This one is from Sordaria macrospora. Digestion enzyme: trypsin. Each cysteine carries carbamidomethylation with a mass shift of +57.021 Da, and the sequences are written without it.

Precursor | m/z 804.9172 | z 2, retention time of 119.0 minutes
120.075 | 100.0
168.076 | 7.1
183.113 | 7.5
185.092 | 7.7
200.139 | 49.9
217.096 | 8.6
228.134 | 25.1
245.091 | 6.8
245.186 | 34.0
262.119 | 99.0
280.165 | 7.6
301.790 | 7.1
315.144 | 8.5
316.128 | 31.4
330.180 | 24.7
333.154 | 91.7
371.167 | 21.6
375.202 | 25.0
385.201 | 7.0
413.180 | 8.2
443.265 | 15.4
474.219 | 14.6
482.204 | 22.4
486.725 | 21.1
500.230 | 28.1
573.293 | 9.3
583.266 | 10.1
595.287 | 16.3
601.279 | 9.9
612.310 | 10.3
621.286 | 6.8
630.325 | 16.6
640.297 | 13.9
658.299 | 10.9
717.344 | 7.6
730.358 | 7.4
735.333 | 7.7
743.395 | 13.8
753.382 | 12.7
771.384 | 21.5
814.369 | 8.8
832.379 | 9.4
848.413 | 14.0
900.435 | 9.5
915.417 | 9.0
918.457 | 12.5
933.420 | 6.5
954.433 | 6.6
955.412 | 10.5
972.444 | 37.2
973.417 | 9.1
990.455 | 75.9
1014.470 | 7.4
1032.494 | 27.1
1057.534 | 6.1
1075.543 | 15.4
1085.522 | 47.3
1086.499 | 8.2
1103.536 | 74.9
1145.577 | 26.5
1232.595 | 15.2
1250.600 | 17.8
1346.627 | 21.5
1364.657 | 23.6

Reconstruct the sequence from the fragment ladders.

The 2+ precursor at m/z 804.9172 corresponds to a neutral mass of 1607.820 Da.

Start at 1.007 (a proton) and follow the b series from the N-terminus:
b(n) 333.154: +332.147 = an unresolved gap
b(n) 630.325: +297.171 = an unresolved gap
b(n) 717.344: +87.019 = S
b(n) 832.379: +115.035 = D
b(n) 933.420: +101.041 = T
b(n) 990.455: +57.035 = G
b(n) 1103.536: +113.081 = L/I
b(n) 1250.600: +147.064 = F
b(n) 1364.657: +114.057 = N
Last b ion to MH+ minus water: 226.16 = maybe L/I + L/I

Result: {332.147}{297.171}SDTGLFN{226.16}, incomplete where a mass is shown. Any L could be I.

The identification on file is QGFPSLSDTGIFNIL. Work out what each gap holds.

The gap of 332.147 is QGF, calculated 332.148.
The gap of 297.171 is PSL, calculated 297.169.
The gap of 226.16 is IL, calculated 226.168.
Whole peptide: calculated 1607.820 Da, measured 1607.820.

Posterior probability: 99%
Peak annotations: 168.076 [b2-H2O], 185.092 [internal PS], 200.139 [internal NI-CO], 228.134 [internal NI], 245.186 [y2], 262.119 [internal FN], 315.144 [b3-H2O], 316.128 [b3-NH3], 333.154 [b3], 375.202 [internal IFN], 413.180 [b4-NH3], 601.279 [internal PSLSDT], 612.310 [b6-H2O], 630.325 [b6], 717.344 [b7], 814.369 [b8-H2O], 832.379 [b8], 915.417 [b9-H2O], 933.420 [b9], 972.444 [b10-H2O], 973.417 [b10-NH3], 990.455 [b10], 1075.543 [a11], 1085.522 [b11-H2O], 1086.499 [b11-NH3], 1103.536 [b11], 1232.595 [b12-H2O], 1250.600 [b12], 1346.627 [b13-H2O], 1364.657 [b13]